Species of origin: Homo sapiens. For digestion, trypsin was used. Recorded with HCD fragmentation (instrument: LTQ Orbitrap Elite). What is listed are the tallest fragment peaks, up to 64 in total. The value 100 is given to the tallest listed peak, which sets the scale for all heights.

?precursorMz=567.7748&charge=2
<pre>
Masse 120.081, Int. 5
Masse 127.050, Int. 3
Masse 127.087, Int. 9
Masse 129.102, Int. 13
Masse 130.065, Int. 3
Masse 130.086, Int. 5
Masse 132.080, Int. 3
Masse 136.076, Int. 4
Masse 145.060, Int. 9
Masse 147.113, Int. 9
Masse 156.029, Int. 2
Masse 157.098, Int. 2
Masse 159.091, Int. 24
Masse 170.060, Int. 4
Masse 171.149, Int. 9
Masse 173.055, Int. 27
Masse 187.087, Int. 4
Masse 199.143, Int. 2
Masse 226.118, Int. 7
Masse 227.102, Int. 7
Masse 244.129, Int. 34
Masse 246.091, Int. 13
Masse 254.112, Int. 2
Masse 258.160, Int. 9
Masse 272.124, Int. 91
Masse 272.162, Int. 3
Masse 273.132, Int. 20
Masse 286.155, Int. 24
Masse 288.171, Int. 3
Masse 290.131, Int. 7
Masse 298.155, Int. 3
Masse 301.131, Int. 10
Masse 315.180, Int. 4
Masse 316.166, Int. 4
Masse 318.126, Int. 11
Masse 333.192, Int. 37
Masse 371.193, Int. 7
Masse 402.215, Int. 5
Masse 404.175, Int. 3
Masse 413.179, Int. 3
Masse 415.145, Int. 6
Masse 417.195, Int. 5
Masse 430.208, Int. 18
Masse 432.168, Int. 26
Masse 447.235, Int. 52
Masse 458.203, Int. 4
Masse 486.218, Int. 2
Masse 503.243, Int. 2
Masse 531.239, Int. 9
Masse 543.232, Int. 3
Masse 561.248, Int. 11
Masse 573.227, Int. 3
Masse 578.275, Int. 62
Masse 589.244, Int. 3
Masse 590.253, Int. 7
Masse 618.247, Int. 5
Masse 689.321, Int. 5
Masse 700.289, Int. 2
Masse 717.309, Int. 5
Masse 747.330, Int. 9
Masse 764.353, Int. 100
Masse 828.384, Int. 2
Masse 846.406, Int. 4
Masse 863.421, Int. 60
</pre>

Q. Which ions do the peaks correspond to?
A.
- y1, 147.113
- y2, 333.192
- y3, 447.235
- y4, 578.275
- y5, 764.353
- y6, 863.421
- b2, 173.055
- b3, 272.124
- b4, 371.193
- y1-18, 129.102
- y1-17, 130.086
- y2-18, 315.180
- y2-17, 316.166
- y3-17, 430.208
- y4-17, 561.248
- y5-17, 747.330
- b3-18, 254.112
- a2, 145.060
- a3, 244.129
- GV internal, 157.098
- VV-28 internal, 171.149
- VV internal, 199.143
- MN internal, 246.091
- VW-28 internal, 258.160
- NW-28 internal, 273.132
- VW internal, 286.155
- WM-28 internal, 290.131
- NW internal, 301.131
- WM internal, 318.126
- VWM internal, 417.195
- WMN internal, 432.168
- VWMN internal, 531.239
- WMNW internal, 618.247
- imm. W, 159.091

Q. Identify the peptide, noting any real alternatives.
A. DGVVWMNWK
Confidence: very strong, 99%

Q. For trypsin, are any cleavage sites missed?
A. No, none.

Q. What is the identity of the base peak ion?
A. Peak at m/z 764.353, assigned y5: the last 5 residues (WMNWK), charge 1+.